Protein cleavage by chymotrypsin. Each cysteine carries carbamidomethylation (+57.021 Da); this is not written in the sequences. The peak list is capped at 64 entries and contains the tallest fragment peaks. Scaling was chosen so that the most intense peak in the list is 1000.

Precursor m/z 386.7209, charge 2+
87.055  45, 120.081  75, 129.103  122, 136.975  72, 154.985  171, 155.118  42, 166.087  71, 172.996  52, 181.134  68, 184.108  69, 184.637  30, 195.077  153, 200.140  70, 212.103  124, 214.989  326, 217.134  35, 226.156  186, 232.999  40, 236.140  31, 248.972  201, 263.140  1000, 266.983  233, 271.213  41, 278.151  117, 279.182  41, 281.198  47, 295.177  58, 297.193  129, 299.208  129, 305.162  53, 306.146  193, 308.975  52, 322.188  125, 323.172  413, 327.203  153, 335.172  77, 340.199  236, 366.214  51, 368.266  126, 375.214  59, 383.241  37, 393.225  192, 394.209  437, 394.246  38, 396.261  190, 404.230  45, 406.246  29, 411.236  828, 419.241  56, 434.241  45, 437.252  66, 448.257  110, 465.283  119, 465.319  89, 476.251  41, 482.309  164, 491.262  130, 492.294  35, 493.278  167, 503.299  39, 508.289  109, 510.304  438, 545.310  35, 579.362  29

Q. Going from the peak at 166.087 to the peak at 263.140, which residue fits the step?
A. Gap 97.053: proline (P), residue mass 97.053.

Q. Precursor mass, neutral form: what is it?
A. Subtract 1.00728 from the m/z and multiply the result by 2: 771.427 Da.

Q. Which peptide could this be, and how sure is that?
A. NPKAVPF [very high]

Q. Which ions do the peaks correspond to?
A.
87.055: a1
120.081: imm. F
166.087: y1
184.108: a2
195.077: b2-NH3
200.140: internal KA
212.103: b2
226.156: internal PK
263.140: y2
295.177: b6-H2O^2
297.193: internal PKA
299.208: internal KAV
322.188: b3-H2O
323.172: b3-NH3
340.199: b3
383.241: a4
393.225: b4-H2O
394.209: b4-NH3
396.261: internal PKAV
411.236: b4
482.309: a5
492.294: b5-H2O
493.278: b5-NH3
510.304: b5

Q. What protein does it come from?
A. Elongation factor 1-alpha (eef-1A.1, P53013), residues 184 to 190.

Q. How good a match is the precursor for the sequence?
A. Error in ppm: -0.9 (calculated m/z 386.7212).

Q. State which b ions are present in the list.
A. b2, b3, b4 and b5.